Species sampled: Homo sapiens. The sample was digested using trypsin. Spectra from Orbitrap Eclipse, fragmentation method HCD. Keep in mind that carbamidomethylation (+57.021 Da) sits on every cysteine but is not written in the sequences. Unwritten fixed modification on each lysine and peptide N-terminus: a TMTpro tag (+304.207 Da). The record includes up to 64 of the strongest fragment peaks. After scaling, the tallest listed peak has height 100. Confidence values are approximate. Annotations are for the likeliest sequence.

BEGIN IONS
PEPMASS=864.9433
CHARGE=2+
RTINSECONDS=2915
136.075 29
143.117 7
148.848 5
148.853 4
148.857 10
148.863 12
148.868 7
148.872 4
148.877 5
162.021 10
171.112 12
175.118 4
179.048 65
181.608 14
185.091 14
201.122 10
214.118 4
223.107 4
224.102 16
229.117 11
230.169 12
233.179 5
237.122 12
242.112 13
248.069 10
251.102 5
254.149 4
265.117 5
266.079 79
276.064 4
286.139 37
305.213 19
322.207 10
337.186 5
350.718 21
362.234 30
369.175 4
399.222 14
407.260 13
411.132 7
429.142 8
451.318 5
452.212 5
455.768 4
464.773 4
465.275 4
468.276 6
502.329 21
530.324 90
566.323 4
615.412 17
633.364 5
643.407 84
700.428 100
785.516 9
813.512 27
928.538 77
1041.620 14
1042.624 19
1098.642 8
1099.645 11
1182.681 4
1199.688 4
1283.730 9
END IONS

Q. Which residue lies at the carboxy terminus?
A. C, cysteine.

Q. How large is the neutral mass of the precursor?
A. 1727.872 Da, found by subtracting 1.00728 from the m/z and multiplying the difference by 2.

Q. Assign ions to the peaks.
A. {"y1 +C": 179.048, "y2 +S": 266.079, "y3 +Y": 429.142, "b1 +G": 362.234, "b3 +PA": 530.324, "b4 +I": 643.407, "b5 +G": 700.428, "b6 +I": 813.512, "b7 +D": 928.538, "b8 +L": 1041.620, "b9 +G": 1098.642, "b10 +T": 1199.688, "y2-H2O": 248.069, "y3-H2O": 411.132, "a3": 502.329, "a4": 615.412, "a6": 785.516, "int. IG-CO": 143.117, "int. IG": 171.112, "int. ID-CO": 201.122, "int. YS-CO": 223.107, "int. ID": 229.117, "int. TY-CO": 237.122, "int. YS": 251.102, "int. TY": 265.117, "int. GID": 286.139, "int. IGID": 399.222, "immonium Y": 136.075, "whole tag": 305.213}

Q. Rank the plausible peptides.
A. GPAIGIDLGTTYSC
Match confidence: 99%